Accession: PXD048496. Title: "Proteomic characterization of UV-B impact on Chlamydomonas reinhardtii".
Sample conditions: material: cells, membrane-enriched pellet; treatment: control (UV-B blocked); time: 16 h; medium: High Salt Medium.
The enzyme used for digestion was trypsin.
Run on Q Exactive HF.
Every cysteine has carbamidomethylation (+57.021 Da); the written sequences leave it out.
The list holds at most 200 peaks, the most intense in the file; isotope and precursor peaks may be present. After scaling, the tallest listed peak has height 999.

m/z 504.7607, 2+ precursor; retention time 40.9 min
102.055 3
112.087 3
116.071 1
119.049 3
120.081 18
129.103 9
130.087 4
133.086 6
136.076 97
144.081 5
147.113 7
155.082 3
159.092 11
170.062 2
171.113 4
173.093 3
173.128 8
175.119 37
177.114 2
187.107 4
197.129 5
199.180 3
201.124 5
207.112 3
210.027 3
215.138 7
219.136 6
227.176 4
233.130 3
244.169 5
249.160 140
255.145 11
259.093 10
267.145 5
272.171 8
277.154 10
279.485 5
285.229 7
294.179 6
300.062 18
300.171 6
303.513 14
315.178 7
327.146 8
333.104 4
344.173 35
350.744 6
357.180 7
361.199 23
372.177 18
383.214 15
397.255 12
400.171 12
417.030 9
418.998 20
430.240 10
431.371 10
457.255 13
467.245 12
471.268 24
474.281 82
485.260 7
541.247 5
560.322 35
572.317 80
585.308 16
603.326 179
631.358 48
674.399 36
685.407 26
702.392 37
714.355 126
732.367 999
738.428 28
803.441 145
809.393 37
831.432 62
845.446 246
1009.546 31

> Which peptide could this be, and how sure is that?
  YIEELWR (confidence 0.98)

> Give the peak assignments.
* 732.367 = y5
* 845.446 = y6
* 603.326 = y4
* 249.160 = a2
* 714.355 = y5-H2O
* 136.076 = immonium Y
* 474.281 = y3
* 175.119 = y1
* 344.173 = y2-NH3
* 361.199 = y2
* 372.177 = internal IEE
* 585.308 = y4-H2O
* 457.255 = y3-NH3
* 159.092 = immonium W
* 259.093 = internal EE
* 277.154 = b2
* 485.260 = internal IEEL
* 300.171 = internal LW
* 102.055 = immonium E
* 112.087 = immonium R-NH3

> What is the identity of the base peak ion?
Assignment for m/z 732.367: y5, i.e. the last 5 residues (EELWR), charge 1+.

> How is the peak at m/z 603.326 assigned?
m/z 603.326 is due to y4, that is, the last 4 residues (ELWR), charge 1+.

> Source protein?
Ribosomal protein L15 (CHLRE_02g091100v5, A0A2K3E189), residues 34 to 40 (not unique: other genes encoding it, 1).